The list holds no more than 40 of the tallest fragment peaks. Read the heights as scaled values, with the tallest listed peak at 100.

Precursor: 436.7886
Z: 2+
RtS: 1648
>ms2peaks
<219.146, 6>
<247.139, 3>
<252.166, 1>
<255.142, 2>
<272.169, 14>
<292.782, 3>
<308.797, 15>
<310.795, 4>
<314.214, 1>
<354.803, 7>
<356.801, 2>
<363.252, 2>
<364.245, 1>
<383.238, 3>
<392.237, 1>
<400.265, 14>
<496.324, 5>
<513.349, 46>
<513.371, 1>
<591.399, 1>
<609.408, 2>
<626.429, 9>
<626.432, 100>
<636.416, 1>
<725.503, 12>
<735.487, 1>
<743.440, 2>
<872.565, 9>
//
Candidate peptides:
1. FVLLKPR, firm
PTMs: none
Elemental formula: C43H73N11O8
Intensity explained: 79%
Source protein: Cytochrome c-type biogenesis protein (CCNA_02847, A0A0H3CAV2)
Cleavage: one end was not made by the enzyme
Residues the ladder does not order: P6-R7
What each peak is: 626.432 = y5, 513.349 = y4, 400.265 = y3, 272.169 = y2, 725.503 = y6, 872.565 = prec, 219.146 = a2, 496.324 = y4-NH3, 383.238 = y3-NH3, 609.408 = y5-NH3, 255.142 = y2-NH3, 363.252 = y6^2+

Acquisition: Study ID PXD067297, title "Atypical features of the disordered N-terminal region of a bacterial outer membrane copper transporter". organism=Caulobacter vibrioides NA1000. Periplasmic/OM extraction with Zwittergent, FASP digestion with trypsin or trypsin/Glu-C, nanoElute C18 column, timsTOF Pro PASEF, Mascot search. Sample conditions: strain: NA1000; medium: PYE. Digestion of the proteins employed trypsin. Measured on timsTOF Pro.